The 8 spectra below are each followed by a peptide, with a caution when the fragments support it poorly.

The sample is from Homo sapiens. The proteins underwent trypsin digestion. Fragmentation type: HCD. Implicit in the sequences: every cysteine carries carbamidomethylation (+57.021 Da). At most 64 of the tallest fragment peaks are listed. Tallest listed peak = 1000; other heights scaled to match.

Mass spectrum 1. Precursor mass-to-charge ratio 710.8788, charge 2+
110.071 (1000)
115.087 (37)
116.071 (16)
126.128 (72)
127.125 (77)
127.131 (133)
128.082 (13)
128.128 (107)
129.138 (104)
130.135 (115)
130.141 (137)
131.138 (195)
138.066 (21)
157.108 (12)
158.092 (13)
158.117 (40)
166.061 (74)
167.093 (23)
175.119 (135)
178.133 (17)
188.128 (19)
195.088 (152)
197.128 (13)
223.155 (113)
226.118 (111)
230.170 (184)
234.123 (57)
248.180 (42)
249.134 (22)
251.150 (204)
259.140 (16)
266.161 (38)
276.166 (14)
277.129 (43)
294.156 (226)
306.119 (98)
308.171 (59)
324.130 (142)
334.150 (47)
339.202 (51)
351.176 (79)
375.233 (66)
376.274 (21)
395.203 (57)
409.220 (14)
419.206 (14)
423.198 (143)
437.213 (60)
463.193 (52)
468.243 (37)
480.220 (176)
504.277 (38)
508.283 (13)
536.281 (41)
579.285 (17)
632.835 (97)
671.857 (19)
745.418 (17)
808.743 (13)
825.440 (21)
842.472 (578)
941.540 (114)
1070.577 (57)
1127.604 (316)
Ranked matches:
1. [Carbamyl]-LHGEVPQIEVTR - 99%
Formula: C61H101N19O20
Protein match: RAB11-binding protein RELCH (RELCH, Q9P260)
Taxon: Homo sapiens
Observed mass: 1419.743 Da
Ions assigned:
110.071 (1000) immonium H
115.087 (37) ?
116.071 (16) ?
126.128 (72) ?
127.125 (77) ?
127.131 (133) ?
128.082 (13) ?
128.128 (107) ?
129.138 (104) ?
130.135 (115) ?
130.141 (137) ?
131.138 (195) ?
138.066 (21) ?
157.108 (12) y1-H2O+
158.092 (13) y1-NH3+
158.117 (40) ?
166.061 (74) ?
167.093 (23) internal-HG-CO
175.119 (135) y1+
178.133 (17) ?
188.128 (19) ?
195.088 (152) internal-HG
197.128 (13) internal-VP
223.155 (113) ?
226.118 (111) internal-PQ
230.170 (184) ?
234.123 (57) ?
248.180 (42) ?
249.134 (22) ?
251.150 (204) ?
259.140 (16) y2-NH3+
266.161 (38) a2+
276.166 (14) y2+
277.129 (43) ?
294.156 (226) b2+
306.119 (98) internal-HGE-H2O
308.171 (59) ?
324.130 (142) internal-HGE
334.150 (47) ?
339.202 (51) internal-PQI
351.176 (79) b3+
375.233 (66) y3+
376.274 (21) ?
395.203 (57) ?
409.220 (14) ?
419.206 (14) ?
423.198 (143) internal-HGEV
437.213 (60) ?
463.193 (52) ?
468.243 (37) internal-PQIE
480.220 (176) b4+
504.277 (38) y4+
508.283 (13) ?
536.281 (41) ?
579.285 (17) b5+
632.835 (97) y11++
671.857 (19) ?
745.418 (17) y6+
808.743 (13) ?
825.440 (21) y7-NH3+
842.472 (578) y7+
941.540 (114) y8+
1070.577 (57) y9+
1127.604 (316) y10+

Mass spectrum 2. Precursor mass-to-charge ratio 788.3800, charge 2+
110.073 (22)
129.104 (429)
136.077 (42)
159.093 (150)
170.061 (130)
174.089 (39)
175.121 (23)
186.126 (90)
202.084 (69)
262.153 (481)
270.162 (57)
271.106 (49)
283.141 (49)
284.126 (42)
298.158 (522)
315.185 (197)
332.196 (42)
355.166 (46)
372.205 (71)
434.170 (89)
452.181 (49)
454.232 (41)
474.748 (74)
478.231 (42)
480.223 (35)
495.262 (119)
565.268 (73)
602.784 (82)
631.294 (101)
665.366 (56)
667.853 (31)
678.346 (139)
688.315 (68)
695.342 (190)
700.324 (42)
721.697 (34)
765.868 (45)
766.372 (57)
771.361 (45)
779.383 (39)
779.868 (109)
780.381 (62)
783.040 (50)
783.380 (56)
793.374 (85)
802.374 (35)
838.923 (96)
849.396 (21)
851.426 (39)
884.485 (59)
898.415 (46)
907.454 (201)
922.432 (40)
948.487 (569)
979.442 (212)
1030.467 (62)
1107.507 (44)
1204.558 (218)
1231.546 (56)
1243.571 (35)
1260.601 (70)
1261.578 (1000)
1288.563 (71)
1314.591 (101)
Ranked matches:
1. WKGPQGQ[Deamidated]DLSTDSR - 99%
Formula: C66H102N20O25
Protein match: Butyrophilin-like protein 8 (BTNL8, Q6UX41)
Taxon: Homo sapiens
Observed mass: 1574.745 Da
Ions assigned:
110.073 (22) ?
129.104 (429) ?
136.077 (42) ?
159.093 (150) immonium W
170.061 (130) ?
174.089 (39) ?
175.121 (23) y1+
186.126 (90) internal-KG
202.084 (69) ?
262.153 (481) y2+
270.162 (57) ?
271.106 (49) ?
283.141 (49) internal-GPQ
284.126 (42) ?
298.158 (522) b2-NH3+
315.185 (197) b2+
332.196 (42) ?
355.166 (46) ?
372.205 (71) b3+
434.170 (89) ?
452.181 (49) ?
454.232 (41) ?
474.748 (74) ?
478.231 (42) y4+
480.223 (35) ?
495.262 (119) ?
565.268 (73) y5+
602.784 (82) y11++
631.294 (101) y12++
665.366 (56) ?
667.853 (31) ?
678.346 (139) y6+
688.315 (68) ?
695.342 (190) y13++
700.324 (42) ?
721.697 (34) ?
765.868 (45) ?
766.372 (57) ?
771.361 (45) ?
779.383 (39) precursor-H2O++
779.868 (109) precursor-NH3++
780.381 (62) ?
783.040 (50) ?
783.380 (56) b7+
793.374 (85) y7+
802.374 (35) ?
838.923 (96) ?
849.396 (21) ?
851.426 (39) ?
884.485 (59) ?
898.415 (46) b8+
907.454 (201) ?
922.432 (40) ?
948.487 (569) ?
979.442 (212) y9+
1030.467 (62) ?
1107.507 (44) y10+
1204.558 (218) y11+
1231.546 (56) ?
1243.571 (35) y12-H2O+
1260.601 (70) ?
1261.578 (1000) y12+
1288.563 (71) ?
1314.591 (101) ?

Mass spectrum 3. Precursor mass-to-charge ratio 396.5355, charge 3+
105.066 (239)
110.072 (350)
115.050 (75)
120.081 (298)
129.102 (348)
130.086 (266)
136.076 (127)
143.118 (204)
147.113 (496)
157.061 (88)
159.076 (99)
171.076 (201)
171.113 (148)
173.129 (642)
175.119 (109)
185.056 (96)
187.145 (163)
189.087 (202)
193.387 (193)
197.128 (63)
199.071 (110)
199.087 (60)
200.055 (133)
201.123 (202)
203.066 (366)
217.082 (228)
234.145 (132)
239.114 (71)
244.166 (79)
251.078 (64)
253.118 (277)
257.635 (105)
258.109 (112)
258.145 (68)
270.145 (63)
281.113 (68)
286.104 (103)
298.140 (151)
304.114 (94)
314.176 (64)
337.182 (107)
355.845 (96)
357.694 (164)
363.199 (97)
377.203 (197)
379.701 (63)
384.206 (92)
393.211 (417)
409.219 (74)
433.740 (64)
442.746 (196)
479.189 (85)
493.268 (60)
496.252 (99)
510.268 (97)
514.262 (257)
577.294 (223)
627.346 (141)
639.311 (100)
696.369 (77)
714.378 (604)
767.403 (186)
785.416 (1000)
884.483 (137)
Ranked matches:
1. SN[Deamidated]TVASLHTEK - 99%
Formula: C49H82N14O20
Protein match: Apolipoprotein B-100 (APOB, P04114)
Taxon: Homo sapiens
Observed mass: 1186.585 Da
Ions assigned:
105.066 (239) ?
110.072 (350) immonium H
115.050 (75) ?
120.081 (298) ?
129.102 (348) y1-H2O+
130.086 (266) y1-NH3+
136.076 (127) ?
143.118 (204) internal-VA-CO
147.113 (496) y1+
157.061 (88) ?
159.076 (99) internal-AS
171.076 (201) ?
171.113 (148) internal-VA
173.129 (642) internal-TV-CO
175.119 (109) ?
185.056 (96) b2-H2O+
187.145 (163) ?
189.087 (202) internal-N[Deamidated]T-CO
193.387 (193) ?
197.128 (63) ?
199.071 (110) internal-N[Deamidated]T-H2O
199.087 (60) ?
200.055 (133) ?
201.123 (202) internal-TV
203.066 (366) b2+
217.082 (228) internal-N[Deamidated]T
234.145 (132) ?
239.114 (71) internal-HT
244.166 (79) ?
251.078 (64) ?
253.118 (277) ?
257.635 (105) y4++
258.109 (112) ?
258.145 (68) y2-H2O+
270.145 (63) ?
281.113 (68) ?
286.104 (103) b3-H2O+
298.140 (151) ?
304.114 (94) b3+
314.176 (64) y5++
337.182 (107) ?
355.845 (96) ?
357.694 (164) y6++
363.199 (97) ?
377.203 (197) y3+
379.701 (63) ?
384.206 (92) y7-H2O++
393.211 (417) y7++
409.219 (74) internal-ASLH
433.740 (64) y8-H2O++
442.746 (196) y8++
479.189 (85) ?
493.268 (60) y9++
496.252 (99) y4-H2O+
510.268 (97) ?
514.262 (257) y4+
577.294 (223) ?
627.346 (141) y5+
639.311 (100) ?
696.369 (77) y6-H2O+
714.378 (604) y6+
767.403 (186) y7-H2O+
785.416 (1000) y7+
884.483 (137) y8+

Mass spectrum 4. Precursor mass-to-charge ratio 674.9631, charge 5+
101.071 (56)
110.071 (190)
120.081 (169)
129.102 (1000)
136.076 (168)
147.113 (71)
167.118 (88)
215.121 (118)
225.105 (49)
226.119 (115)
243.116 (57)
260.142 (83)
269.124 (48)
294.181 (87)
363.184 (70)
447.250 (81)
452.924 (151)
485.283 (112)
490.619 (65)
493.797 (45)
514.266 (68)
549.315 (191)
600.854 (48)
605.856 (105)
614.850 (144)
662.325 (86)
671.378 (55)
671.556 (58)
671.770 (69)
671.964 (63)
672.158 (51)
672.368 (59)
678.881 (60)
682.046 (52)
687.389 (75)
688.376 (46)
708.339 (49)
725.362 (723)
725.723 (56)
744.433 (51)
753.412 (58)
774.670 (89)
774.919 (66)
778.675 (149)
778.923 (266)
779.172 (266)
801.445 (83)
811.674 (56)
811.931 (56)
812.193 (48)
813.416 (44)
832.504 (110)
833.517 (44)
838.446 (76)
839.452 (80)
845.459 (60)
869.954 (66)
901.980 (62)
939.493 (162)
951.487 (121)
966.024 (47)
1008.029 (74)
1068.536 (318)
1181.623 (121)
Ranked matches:
1. KMPPRVPTAIHQLYLDSNKIETIPNGYFK - 99%
Formula: C155H244N40O42S
Protein match: Prolargin (PRELP, P51888)
Taxon: Homo sapiens
Observed mass: 3369.779 Da
Ions assigned:
101.071 (56) immonium Q
110.071 (190) immonium H
120.081 (169) immonium F
129.102 (1000) y1-H2O+
136.076 (168) immonium Y
147.113 (71) y1+
167.118 (88) ?
215.121 (118) ?
225.105 (49) ?
226.119 (115) ?
243.116 (57) b2-NH3+
260.142 (83) b2+
269.124 (48) internal-PNG
294.181 (87) y2+
363.184 (70) y6++
447.250 (81) ?
452.924 (151) b12+++
485.283 (112) ?
490.619 (65) b13+++
493.797 (45) ?
514.266 (68) y4+
549.315 (191) ?
600.854 (48) ?
605.856 (105) ?
614.850 (144) b11++
662.325 (86) ?
671.378 (55) ?
671.556 (58) precursor-NH3^5
671.770 (69) ?
671.964 (63) ?
672.158 (51) ?
672.368 (59) ?
678.881 (60) b12++
682.046 (52) ?
687.389 (75) ?
688.376 (46) ?
708.339 (49) y6-NH3+
725.362 (723) y6+
725.723 (56) ?
744.433 (51) ?
753.412 (58) ?
774.670 (89) ?
774.919 (66) ?
778.675 (149) ?
778.923 (266) ?
779.172 (266) ?
801.445 (83) ?
811.674 (56) ?
811.931 (56) ?
812.193 (48) ?
813.416 (44) y14++
832.504 (110) ?
833.517 (44) ?
838.446 (76) y7+
839.452 (80) y7+ isotope
845.459 (60) ?
869.954 (66) y15++
901.980 (62) ?
939.493 (162) y8+
951.487 (121) y16++
966.024 (47) ?
1008.029 (74) y17++
1068.536 (318) y9+
1181.623 (121) y10+

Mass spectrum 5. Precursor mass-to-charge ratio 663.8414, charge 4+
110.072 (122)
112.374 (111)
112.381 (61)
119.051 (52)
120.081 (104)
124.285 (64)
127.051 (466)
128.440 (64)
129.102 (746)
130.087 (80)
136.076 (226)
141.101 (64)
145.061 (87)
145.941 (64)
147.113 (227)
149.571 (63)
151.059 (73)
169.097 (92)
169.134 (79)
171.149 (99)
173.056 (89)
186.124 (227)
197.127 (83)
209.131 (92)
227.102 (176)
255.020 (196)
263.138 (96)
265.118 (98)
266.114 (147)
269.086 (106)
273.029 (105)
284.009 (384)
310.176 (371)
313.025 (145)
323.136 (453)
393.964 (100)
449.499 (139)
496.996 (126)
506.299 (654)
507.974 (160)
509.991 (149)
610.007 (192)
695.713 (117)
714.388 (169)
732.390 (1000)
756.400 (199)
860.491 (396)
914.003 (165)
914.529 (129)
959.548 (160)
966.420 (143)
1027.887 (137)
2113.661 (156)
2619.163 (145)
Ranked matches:
1. GDNVYEFHLEFLDLVKPEPVYK picked at isotope +1 - 90%
Formula: C126H183N27O36
Protein match: Very-long-chain (3R)-3-hydroxyacyl-CoA dehydratase 3 (HACD3, Q9P035)
Taxon: Homo sapiens
Observed mass: 2651.336 Da (M+1 peak)
Ions assigned:
110.072 (122) immonium H
112.374 (111) ?
112.381 (61) ?
119.051 (52) ?
120.081 (104) immonium F
124.285 (64) ?
127.051 (466) ?
128.440 (64) ?
129.102 (746) y1-H2O+
130.087 (80) y1-NH3+
136.076 (226) immonium Y
141.101 (64) ?
145.061 (87) a2+
145.941 (64) ?
147.113 (227) y1+
149.571 (63) ?
151.059 (73) ?
169.097 (92) ?
169.134 (79) ?
171.149 (99) ?
173.056 (89) b2+
186.124 (227) ?
197.127 (83) ?
209.131 (92) ?
227.102 (176) ?
255.020 (196) ?
263.138 (96) ?
265.118 (98) ?
266.114 (147) ?
269.086 (106) b3-H2O+
273.029 (105) ?
284.009 (384) ?
310.176 (371) y2+
313.025 (145) ?
323.136 (453) ?
393.964 (100) ?
449.499 (139) ?
496.996 (126) ?
506.299 (654) y4+
507.974 (160) ?
509.991 (149) ?
610.007 (192) ?
695.713 (117) ?
714.388 (169) y6-H2O+
732.390 (1000) y6+
756.400 (199) ?
860.491 (396) y7+
914.003 (165) y15++
914.529 (129) ?
959.548 (160) y8+
966.420 (143) ?
1027.887 (137) ?
2113.661 (156) ?
2619.163 (145) ?

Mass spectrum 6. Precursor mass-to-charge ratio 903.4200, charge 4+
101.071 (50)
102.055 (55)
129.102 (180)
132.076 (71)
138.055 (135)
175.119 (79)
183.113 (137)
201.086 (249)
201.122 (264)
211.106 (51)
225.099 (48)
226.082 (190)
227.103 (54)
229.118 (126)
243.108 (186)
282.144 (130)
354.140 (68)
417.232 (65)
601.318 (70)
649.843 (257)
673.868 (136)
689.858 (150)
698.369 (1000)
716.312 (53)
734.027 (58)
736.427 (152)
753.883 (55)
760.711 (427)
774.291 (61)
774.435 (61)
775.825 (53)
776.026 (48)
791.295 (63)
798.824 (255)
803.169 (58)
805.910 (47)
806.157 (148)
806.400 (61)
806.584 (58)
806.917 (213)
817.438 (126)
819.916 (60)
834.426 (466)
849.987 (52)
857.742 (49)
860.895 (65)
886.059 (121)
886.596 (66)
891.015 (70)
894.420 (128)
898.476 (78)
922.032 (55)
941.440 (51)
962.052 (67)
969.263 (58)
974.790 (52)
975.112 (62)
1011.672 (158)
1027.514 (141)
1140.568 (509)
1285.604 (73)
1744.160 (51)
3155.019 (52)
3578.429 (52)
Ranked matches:
1. EVAENQQNQSSDPEEEKGSQPPPAAESQSSLRR picked at isotope +1 - 40%
2. EVAEN[Deamidated]QQNQSSDPEEEKGSQPPPAAESQSSLRR - 15%
3. EVAENQQN[Deamidated]QSSDPEEEKGSQPPPAAESQSSLRR - 15%
4. EVAENQ[Deamidated]QNQSSDPEEEKGSQPPPAAESQSSLRR - 5%
Observed mass: 3609.651 Da (M+1 peak)
Ions assigned for the first candidate:
101.071 (50) immonium Q
102.055 (55) a1+
129.102 (180) ?
132.076 (71) ?
138.055 (135) ?
175.119 (79) y1+
183.113 (137) ?
201.086 (249) internal-AE
201.122 (264) a2+
211.106 (51) b2-H2O+
225.099 (48) ?
226.082 (190) ?
227.103 (54) internal-PE
229.118 (126) b2+
243.108 (186) internal-NQ
282.144 (130) b3-H2O+
354.140 (68) ?
417.232 (65) y7++
601.318 (70) y11++
649.843 (257) y12++
673.868 (136) ?
689.858 (150) y13-NH3++
698.369 (1000) y13++
716.312 (53) ?
734.027 (58) ?
736.427 (152) ?
753.883 (55) y14-NH3++
760.711 (427) y21+++
774.291 (61) ?
774.435 (61) ?
775.825 (53) ?
776.026 (48) ?
791.295 (63) ?
798.824 (255) ?
803.169 (58) ?
805.910 (47) y15++
806.157 (148) ?
806.400 (61) ?
806.584 (58) ?
806.917 (213) ?
817.438 (126) ?
819.916 (60) ?
834.426 (466) y16++
849.987 (52) ?
857.742 (49) ?
860.895 (65) ?
886.059 (121) ?
886.596 (66) ?
891.015 (70) ?
894.420 (128) ?
898.476 (78) y17++
922.032 (55) ?
941.440 (51) ?
962.052 (67) ?
969.263 (58) ?
974.790 (52) ?
975.112 (62) ?
1011.672 (158) ?
1027.514 (141) y19++
1140.568 (509) y21++
1285.604 (73) ?
1744.160 (51) ?
3155.019 (52) ?
3578.429 (52) ?

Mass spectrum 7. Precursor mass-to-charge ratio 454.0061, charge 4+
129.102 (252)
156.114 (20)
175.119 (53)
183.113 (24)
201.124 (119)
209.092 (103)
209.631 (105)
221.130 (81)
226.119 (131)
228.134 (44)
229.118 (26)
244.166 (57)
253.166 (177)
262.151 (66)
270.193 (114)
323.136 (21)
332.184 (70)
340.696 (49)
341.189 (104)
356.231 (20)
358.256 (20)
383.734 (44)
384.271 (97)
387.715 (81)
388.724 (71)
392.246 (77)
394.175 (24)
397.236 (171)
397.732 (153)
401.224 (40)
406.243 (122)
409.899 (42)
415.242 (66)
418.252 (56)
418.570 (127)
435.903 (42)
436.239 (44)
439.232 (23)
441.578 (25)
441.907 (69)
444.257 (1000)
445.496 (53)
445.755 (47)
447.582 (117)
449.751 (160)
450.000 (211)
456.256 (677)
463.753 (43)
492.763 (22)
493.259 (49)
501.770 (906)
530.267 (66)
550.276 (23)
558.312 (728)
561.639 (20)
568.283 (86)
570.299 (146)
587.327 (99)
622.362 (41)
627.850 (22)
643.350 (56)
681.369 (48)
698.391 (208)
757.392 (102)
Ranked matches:
1. IRADNKLDINLERSR - 99%
Formula: C75H133N27O25
Protein match: Coiled-coil domain-containing protein 90B, mitochondrial (CCDC90B, Q9GZT6)
Taxon: Homo sapiens
Observed mass: 1811.995 Da
Ions assigned:
129.102 (252) ?
156.114 (20) ?
175.119 (53) y1+
183.113 (24) ?
201.124 (119) internal-LD-CO
209.092 (103) ?
209.631 (105) y3++
221.130 (81) ?
226.119 (131) ?
228.134 (44) internal-IN
229.118 (26) internal-LD
244.166 (57) ?
253.166 (177) b2-NH3+
262.151 (66) y2+
270.193 (114) b2+
323.136 (21) ?
332.184 (70) ?
340.696 (49) b6-H2O++
341.189 (104) b6-NH3++
356.231 (20) internal-NKL
358.256 (20) ?
383.734 (44) ?
384.271 (97) ?
387.715 (81) y6++
388.724 (71) ?
392.246 (77) ?
394.175 (24) ?
397.236 (171) b7-H2O++
397.732 (153) b7-NH3++
401.224 (40) y3-NH3+
406.243 (122) b7++
409.899 (42) ?
415.242 (66) y10+++
418.252 (56) y3+
418.570 (127) ?
435.903 (42) ?
436.239 (44) ?
439.232 (23) b4-NH3+
441.578 (25) ?
441.907 (69) ?
444.257 (1000) y7++
445.496 (53) ?
445.755 (47) ?
447.582 (117) ?
449.751 (160) precursor-NH3++++
450.000 (211) precursor-NH3++++ isotope
456.256 (677) b4+
463.753 (43) b8++
492.763 (22) y8-H2O++
493.259 (49) y8-NH3++
501.770 (906) y8++
530.267 (66) y4-NH3+
550.276 (23) ?
558.312 (728) y9++
561.639 (20) ?
568.283 (86) ?
570.299 (146) b5+
587.327 (99) ?
622.362 (41) y10++
627.850 (22) ?
643.350 (56) y5-NH3+
681.369 (48) b6-NH3+
698.391 (208) b6+
757.392 (102) y6-NH3+

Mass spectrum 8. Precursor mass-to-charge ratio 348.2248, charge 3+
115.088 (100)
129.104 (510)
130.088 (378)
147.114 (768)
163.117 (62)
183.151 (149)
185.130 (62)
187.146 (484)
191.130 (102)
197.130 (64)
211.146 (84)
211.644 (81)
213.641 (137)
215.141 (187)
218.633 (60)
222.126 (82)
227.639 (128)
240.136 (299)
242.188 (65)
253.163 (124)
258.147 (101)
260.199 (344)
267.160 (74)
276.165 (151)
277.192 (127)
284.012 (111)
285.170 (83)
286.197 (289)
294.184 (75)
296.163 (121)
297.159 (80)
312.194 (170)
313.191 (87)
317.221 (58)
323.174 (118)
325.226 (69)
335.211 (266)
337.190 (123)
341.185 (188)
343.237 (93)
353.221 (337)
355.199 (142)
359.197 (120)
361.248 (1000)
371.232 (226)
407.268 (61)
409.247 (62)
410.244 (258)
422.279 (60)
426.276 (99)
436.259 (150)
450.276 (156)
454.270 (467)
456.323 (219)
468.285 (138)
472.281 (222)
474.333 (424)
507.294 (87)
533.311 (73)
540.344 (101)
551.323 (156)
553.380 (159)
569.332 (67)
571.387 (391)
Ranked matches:
1. EKITPLTLK - 99%
Formula: C48H87N11O14
Protein match: Terminal nucleotidyltransferase 5A (TENT5A, Q96IP4)
Taxon: Homo sapiens
Observed mass: 1041.653 Da
Ions assigned:
115.088 (100) ?
129.104 (510) y1-H2O+
130.088 (378) y1-NH3+
147.114 (768) y1+
163.117 (62) ?
183.151 (149) internal-PL-CO
185.130 (62) ?
187.146 (484) internal-IT-CO
191.130 (102) ?
197.130 (64) internal-IT-H2O
211.146 (84) internal-PL
211.644 (81) ?
213.641 (137) ?
215.141 (187) internal-IT
218.633 (60) ?
222.126 (82) ?
227.639 (128) b4-H2O++
240.136 (299) b2-H2O+
242.188 (65) y2-H2O+
253.163 (124) ?
258.147 (101) b2+
260.199 (344) y2+
267.160 (74) ?
276.165 (151) b5-H2O++
277.192 (127) y5-H2O++
284.012 (111) ?
285.170 (83) b5++
286.197 (289) y5++
294.184 (75) internal-ITP-H2O
296.163 (121) ?
297.159 (80) ?
312.194 (170) internal-ITP
313.191 (87) ?
317.221 (58) ?
323.174 (118) ?
325.226 (69) ?
335.211 (266) ?
337.190 (123) ?
341.185 (188) ?
343.237 (93) a3+
353.221 (337) b3-H2O+
355.199 (142) ?
359.197 (120) ?
361.248 (1000) y3+
371.232 (226) b3+
407.268 (61) ?
409.247 (62) ?
410.244 (258) ?
422.279 (60) ?
426.276 (99) ?
436.259 (150) ?
450.276 (156) ?
454.270 (467) b4-H2O+
456.323 (219) y4-H2O+
468.285 (138) ?
472.281 (222) b4+
474.333 (424) y4+
507.294 (87) ?
533.311 (73) ?
540.344 (101) ?
551.323 (156) b5-H2O+
553.380 (159) y5-H2O+
569.332 (67) b5+
571.387 (391) y5+